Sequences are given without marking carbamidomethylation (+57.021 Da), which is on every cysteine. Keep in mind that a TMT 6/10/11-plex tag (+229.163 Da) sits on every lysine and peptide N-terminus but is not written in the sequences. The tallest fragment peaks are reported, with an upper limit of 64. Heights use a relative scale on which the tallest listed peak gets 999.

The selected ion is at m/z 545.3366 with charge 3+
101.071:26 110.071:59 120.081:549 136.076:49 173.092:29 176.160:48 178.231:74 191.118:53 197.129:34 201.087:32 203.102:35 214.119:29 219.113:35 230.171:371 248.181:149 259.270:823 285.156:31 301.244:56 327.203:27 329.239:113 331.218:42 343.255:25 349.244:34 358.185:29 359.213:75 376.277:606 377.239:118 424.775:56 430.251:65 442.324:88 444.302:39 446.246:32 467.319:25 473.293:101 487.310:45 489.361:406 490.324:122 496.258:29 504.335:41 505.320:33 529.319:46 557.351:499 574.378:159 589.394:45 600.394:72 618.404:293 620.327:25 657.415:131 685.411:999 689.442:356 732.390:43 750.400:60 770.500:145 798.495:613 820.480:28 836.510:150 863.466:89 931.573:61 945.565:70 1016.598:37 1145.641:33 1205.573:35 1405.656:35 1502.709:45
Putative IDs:
1) VLDQLFAELK: very strong
PTMs: only the fixed ones | Elemental formula: C71[13C]8H130N14[15N]2O20 | Calculated mass: 1632.9856 Da | Matched intensity: 66% | Bond coverage: 9 of 9 | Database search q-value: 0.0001 | Protein: Carboxypeptidase 1 (ypwA, P50848) | Location: 169-178 | Organism: Bacillus subtilis
Ions assigned: 376.277 (y1); 489.361 (y2); 618.404 (y3); 689.442 (y4); 836.510 (y5); 329.239 (b1); 442.324 (b2); 557.351 (b3); 685.411 (b4); 798.495 (b5); 945.565 (b6); 1016.598 (b7); 1145.641 (b8); 600.394 (y3-H2O); 301.244 (a1); 657.415 (a4); 770.500 (a5); 173.092 (int(AE-CO)); 191.118 (int(FA-CO)); 201.087 (int(AE)); 219.113 (int(FA)); 101.071 (Q immonium); 120.081 (F immonium); 230.171 (whole tag)

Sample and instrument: Sample: Bacillus subtilis PY79. Recorded for this sample: strain: PY79; material: mature spores; extract: high pH reversed-phase peptide fraction; fraction: 6. Peptides were generated by digestion with trypsin. MS instrument: Orbitrap Fusion.